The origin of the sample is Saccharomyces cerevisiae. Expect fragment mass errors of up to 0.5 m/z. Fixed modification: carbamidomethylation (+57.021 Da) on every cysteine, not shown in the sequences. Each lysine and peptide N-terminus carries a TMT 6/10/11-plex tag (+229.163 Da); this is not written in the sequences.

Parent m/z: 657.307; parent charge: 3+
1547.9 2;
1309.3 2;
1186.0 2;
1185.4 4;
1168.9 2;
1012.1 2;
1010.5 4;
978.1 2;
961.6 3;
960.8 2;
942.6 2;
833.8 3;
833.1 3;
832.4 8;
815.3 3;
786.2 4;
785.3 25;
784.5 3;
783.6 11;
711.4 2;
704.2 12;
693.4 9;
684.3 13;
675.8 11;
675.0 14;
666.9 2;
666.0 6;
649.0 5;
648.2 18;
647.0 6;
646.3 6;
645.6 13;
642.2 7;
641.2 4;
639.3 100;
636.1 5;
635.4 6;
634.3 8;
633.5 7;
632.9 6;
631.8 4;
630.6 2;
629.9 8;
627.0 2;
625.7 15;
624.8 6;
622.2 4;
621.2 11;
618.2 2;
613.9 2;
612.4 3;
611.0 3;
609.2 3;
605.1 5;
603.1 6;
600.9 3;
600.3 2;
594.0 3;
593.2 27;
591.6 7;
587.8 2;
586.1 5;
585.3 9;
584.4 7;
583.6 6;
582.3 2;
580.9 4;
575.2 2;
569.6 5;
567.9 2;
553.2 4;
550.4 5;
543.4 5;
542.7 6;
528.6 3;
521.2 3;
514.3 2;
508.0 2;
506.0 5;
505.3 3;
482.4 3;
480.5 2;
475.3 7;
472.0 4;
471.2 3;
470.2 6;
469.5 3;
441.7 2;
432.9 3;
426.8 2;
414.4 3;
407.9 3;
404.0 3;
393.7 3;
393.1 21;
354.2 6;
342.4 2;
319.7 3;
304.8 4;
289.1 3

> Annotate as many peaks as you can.
y2 at 289.1, b4++ at 393.1, y3 at 404.0, y4 at 475.3, y5-H2O at 585.3, y5-H2O isotope at 586.1, y11++ at 593.2, b3-NH3 at 621.2, b3-NH3 isotope at 622.2, b10++ at 684.3, y6 at 704.2, b12++ at 783.6, b4 at 785.3, b4 isotope at 786.2, b7 at 1010.5, y11 at 1185.4

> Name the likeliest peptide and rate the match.
NM[Oxidation]FM[Oxidation]PGAQQTQADNR
Probability: 0.99

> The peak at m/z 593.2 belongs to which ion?
The peak at m/z 593.2 belongs to y11++, i.e. the last 11 residues (PGAQQTQADNR), charge 2+.